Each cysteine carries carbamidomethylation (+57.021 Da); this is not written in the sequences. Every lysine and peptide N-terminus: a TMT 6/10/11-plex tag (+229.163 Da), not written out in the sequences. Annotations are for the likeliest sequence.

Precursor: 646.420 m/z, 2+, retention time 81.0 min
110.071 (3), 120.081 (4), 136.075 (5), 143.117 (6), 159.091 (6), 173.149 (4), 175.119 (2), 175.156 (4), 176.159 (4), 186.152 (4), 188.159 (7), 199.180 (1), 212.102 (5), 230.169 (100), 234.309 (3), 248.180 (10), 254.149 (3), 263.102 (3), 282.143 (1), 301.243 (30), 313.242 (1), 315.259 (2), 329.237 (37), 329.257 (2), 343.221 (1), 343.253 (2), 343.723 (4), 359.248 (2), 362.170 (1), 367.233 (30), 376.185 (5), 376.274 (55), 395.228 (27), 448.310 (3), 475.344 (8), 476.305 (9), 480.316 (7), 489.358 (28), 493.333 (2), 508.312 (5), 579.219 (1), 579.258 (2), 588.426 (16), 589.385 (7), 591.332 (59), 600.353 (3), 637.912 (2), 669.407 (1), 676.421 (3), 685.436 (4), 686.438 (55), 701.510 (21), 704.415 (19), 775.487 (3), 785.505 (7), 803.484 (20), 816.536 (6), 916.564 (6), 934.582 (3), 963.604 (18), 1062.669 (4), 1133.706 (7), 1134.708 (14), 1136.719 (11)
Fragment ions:
120.081,imm(F)
230.169,cleaved tag
263.102,internal FD
301.243,a1+
329.237,b1+
359.248,y1-NH3+
376.185,internal FDI
376.274,y1+
448.310,a2+
476.305,b2+
489.358,y2+
588.426,y3+
591.332,b3+
637.912,precursor-NH3++
676.421,a4+
701.510,y4+
704.415,b4+
775.487,a5+
803.484,b5+
816.536,y5+
916.564,b6+
963.604,y6+
ID: VFDIVLK
P(correct): 99%
Modified residues: only the fixed ones; Chemical formula: C57[13C]8H108N10[15N]2O14; Explained intensity: 62%; Measured neutral mass: 1290.825 Da; Residues the ladder does not order: none

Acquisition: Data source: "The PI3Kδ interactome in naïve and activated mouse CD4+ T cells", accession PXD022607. The sample analysed here came from Mus musculus. The proteins had been digested by trypsin. The measurements used Q Exactive Plus as the mass spectrometer and HCD for fragmentation.